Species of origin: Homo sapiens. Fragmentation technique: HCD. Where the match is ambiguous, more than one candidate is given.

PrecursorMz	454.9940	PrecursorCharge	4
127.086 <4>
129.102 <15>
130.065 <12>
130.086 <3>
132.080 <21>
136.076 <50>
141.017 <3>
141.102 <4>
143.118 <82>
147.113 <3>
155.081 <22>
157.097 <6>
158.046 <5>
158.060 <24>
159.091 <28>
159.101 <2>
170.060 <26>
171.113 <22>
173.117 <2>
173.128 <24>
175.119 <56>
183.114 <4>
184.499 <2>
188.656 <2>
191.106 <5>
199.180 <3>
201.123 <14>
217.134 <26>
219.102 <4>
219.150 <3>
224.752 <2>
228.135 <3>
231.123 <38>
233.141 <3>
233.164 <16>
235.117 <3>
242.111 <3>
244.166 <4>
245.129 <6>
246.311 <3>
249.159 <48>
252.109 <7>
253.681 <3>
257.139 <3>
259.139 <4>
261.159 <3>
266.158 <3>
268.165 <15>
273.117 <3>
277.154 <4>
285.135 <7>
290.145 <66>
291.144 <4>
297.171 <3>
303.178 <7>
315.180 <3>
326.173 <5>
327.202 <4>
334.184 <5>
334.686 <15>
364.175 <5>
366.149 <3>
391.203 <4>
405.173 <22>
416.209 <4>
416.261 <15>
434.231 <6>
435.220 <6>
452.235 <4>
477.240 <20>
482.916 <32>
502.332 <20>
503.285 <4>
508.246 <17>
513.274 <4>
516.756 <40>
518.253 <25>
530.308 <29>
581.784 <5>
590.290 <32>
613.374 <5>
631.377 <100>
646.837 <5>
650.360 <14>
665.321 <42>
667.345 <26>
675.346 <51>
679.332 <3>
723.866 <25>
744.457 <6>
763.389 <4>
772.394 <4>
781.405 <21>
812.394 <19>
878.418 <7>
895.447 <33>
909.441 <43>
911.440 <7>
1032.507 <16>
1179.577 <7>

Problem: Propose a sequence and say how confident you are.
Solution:
- GLLSPGLFHNNHNLQR	almost certain, 99%

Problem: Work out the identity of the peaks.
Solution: a(2) 143.118, b(2) 171.113, y(1) 175.119, SPG internal 242.111, y(4)-NH3^2+ 257.139, PGL internal 268.165, y(2) 303.178, y(5)^2+ 334.184, HNN internal 366.149, y(6)^2+ 391.203, y(3) 416.261, y(12)^3+ 482.916, y(8)-NH3^2+ 508.246, y(4)-NH3 513.274, y(8)^2+ 516.756, y(4) 530.308, y(9)-NH3^2+ 581.784, y(9)^2+ 590.290, y(10)^2+ 646.837, y(11)^2+ 675.346, y(12)^2+ 723.866, y(6) 781.405, y(7)-NH3 878.418, y(7) 895.447, y(8) 1032.507, y(9) 1179.577

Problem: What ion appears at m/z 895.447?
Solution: m/z 895.447 is y(7): the last 7 residues (NNHNLQR), charge 1+.

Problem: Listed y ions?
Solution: y1, y2, y3, y4, y5, y6, y7, y8, y9, y10, y11 and y12.

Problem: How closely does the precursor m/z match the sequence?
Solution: Since the calculated m/z is 454.9946, the error works out to -1.3 ppm.

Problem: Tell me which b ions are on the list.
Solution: b2.